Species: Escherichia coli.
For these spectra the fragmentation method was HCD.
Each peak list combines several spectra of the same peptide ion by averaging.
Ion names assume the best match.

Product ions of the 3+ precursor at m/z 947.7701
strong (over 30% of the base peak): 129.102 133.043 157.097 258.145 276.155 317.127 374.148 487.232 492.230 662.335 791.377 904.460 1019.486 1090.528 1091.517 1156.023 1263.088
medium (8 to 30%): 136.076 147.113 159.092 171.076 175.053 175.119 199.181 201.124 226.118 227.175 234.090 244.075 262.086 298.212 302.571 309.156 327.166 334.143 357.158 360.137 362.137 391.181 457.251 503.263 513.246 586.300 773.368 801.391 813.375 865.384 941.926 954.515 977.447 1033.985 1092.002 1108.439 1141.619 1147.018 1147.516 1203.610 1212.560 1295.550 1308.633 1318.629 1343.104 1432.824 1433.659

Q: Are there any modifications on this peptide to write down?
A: Yes: carbamidomethylation on C3 and a sodium ion in place of a proton on E10.

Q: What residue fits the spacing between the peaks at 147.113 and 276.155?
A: Subtraction gives 129.042, which matches the residue mass of glutamate (E) (129.043).

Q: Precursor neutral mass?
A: Result 2840.288 Da; calc: (m/z − 1.00728) × 3.

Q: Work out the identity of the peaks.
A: 147.113 -> y1 | 276.155 -> y2 | 391.181 -> y3 | 492.230 -> y4 | 662.335 -> y6 | 791.377 -> y7 | 904.460 -> y8 | 1019.486 -> y9 | 1090.528 -> y10 | 1203.610 -> y11 | 1318.629 -> y12 | 1433.659 -> y13 | 941.926 -> y17^2+ | 977.447 -> y18^2+ | 1033.985 -> y19^2+ | 1156.023 -> y21^2+ | 1212.560 -> y22^2+ | 1263.088 -> y23^2+ | 1343.104 -> y24^2+ | 157.097 -> b2 | 317.127 -> b3 | 1295.550 -> b12 | 258.145 -> y2-H2O | 773.368 -> y7-H2O | 1147.018 -> y21-H2O^2+ | 1147.516 -> y21-NH3^2+ | 513.246 -> b5-H2O | 129.102 -> a2 | 234.090 -> internal C(cam)T-CO | 244.075 -> internal C(cam)T-H2O | 262.086 -> internal C(cam)T | 133.043 -> imm. C(cam) | 1091.517 -> y10 iso1

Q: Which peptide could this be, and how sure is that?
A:
1. GVC(cam)TLEDLAEQGIDDLADIEGLTDEK + a sodium ion in place of a proton (+21.982 Da) (site open), probability 0.99

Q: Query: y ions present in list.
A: y1, y2, y3, y4, y6, y7, y8, y9, y10, y11, y12, y13, y17, y18, y19, y21, y22, y23 and y24.